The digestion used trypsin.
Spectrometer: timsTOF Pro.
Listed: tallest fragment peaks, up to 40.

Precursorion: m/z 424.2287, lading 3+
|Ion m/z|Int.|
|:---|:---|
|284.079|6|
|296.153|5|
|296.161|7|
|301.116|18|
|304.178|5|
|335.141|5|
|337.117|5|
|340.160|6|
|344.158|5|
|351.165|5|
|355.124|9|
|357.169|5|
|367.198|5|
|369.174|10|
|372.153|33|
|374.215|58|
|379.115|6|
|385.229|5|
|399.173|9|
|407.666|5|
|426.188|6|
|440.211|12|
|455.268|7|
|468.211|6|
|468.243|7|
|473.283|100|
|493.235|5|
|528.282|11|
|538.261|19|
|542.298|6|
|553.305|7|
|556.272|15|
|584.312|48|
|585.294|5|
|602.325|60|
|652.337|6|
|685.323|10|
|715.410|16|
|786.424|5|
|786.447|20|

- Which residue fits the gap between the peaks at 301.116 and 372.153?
  The interval measures 71.037 and matches alanine (A), residue mass 71.037.

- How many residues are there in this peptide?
  It contains 12 residues.

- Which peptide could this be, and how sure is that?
  GDQALALEVAQR
Match probability: 99%
Close rivals: nothing close

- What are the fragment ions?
  y(4) 473.283, y(5) 602.325, y(3) 374.215, y(5)-H2O 584.312, b(4) 372.153, y(7) 786.447, b(6)-H2O 538.261, b(3) 301.116, y(6) 715.410, b(6) 556.272, a(6) 528.282, b(4)-NH3 355.124, b(5)-NH3 468.211, y(5)-NH3 585.294, a(4) 344.158

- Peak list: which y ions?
  y3, y4, y5, y6 and y7.

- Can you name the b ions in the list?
  b3, b4 and b6.